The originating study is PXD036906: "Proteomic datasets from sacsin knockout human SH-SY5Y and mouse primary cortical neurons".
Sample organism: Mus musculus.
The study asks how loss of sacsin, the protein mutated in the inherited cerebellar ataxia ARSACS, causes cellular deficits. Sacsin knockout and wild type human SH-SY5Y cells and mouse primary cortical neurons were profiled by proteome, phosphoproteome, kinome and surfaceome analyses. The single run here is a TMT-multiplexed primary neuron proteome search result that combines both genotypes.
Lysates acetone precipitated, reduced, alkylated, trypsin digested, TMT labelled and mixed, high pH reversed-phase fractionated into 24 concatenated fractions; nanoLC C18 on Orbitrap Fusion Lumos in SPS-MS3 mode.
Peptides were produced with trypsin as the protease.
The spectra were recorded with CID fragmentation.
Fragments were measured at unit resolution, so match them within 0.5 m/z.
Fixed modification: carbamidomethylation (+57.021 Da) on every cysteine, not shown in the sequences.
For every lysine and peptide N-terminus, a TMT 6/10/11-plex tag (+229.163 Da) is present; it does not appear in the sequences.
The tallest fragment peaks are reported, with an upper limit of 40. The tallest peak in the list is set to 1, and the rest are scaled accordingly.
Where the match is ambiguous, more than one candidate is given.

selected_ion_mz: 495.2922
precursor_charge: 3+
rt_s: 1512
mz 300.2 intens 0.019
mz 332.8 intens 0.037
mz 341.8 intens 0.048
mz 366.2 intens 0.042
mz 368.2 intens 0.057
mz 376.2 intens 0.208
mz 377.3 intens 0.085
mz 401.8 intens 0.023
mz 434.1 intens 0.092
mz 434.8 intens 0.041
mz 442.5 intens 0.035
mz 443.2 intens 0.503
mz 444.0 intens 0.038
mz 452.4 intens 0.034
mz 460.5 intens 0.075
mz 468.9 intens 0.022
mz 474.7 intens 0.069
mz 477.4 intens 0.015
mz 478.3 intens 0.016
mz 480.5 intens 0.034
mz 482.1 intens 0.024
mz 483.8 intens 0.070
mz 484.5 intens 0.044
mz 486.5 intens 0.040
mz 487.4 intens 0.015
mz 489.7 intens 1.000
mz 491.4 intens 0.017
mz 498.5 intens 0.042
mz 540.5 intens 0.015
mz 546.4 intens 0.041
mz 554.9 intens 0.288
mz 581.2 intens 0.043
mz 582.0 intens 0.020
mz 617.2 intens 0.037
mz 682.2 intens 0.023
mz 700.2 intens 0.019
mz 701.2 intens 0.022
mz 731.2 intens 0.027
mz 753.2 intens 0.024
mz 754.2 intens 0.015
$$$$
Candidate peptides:
  DHVTANQLK | 0.99
PTMs: only the fixed ones; Elemental formula: C59[13C]8H112N16[15N]2O19; Monoisotopic mass: 1482.8560 Da; Error: -0.8 ppm; Share of listed intensity explained: 42%; Backbone bonds with an ion: 6 of 8; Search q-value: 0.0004; Neutral mass: 1482.855 Da; Order not fixed by the main ion series: D1-H2, Q7-L8
Ions assigned: y1 +K at 376.2, y3 +QL at 617.2, y4++ +N at 366.2, y5++ +A at 401.8, y6++ +T at 452.4, b2 +DH at 482.1, b3 +V at 581.2, b4 +T at 682.2, b5 +A at 753.2, b6++ +N at 434.1, b8++ +QL at 554.9, y6-H2O++ at 443.2, b3 iso1 at 582.0, b5 iso1 at 754.2